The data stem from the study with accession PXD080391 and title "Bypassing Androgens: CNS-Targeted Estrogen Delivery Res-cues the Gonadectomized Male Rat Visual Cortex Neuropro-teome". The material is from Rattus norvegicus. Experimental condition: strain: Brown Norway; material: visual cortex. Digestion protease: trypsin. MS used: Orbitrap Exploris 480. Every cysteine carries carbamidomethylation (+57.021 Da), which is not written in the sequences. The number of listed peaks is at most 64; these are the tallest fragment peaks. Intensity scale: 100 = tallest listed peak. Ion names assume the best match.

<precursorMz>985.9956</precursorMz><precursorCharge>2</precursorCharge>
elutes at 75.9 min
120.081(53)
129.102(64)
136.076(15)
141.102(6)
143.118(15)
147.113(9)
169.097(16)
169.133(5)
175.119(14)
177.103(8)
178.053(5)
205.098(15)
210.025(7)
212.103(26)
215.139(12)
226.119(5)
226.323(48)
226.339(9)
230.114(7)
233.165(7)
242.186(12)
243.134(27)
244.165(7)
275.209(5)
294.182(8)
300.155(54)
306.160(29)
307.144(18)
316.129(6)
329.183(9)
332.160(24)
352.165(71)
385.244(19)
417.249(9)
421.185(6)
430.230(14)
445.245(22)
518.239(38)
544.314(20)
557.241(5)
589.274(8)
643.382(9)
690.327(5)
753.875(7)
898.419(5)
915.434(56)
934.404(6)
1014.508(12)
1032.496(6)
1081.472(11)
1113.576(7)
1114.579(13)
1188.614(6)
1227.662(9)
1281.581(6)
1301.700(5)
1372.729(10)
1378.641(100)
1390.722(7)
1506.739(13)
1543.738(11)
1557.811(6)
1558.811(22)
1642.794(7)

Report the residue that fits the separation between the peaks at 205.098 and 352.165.
Here the gap is 147.067, a match for phenylalanine (F) with its residue mass of 147.068.

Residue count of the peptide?
Its length is 17 residues.

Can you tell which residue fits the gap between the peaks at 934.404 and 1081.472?
gap=147.068; residue=phenylalanine (F); residue mass=147.068

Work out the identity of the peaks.
imm(F) = 120.081, y1 = 175.119, a2 = 177.103, b2 = 205.098, y2 = 306.160, b3 = 352.165, y3 = 421.185, PTVF internal = 445.245, y13++ = 753.875, y8 = 934.404, y9 = 1081.472, y11 = 1281.581, y12 = 1378.641, y13 = 1506.739

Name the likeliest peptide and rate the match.
#1 GFFIKPTVFGNVQDDMR - confident, 99%

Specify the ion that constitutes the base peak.
m/z 1378.641, ion y12, the last 12 residues (PTVFGNVQDDMR), charge 1+.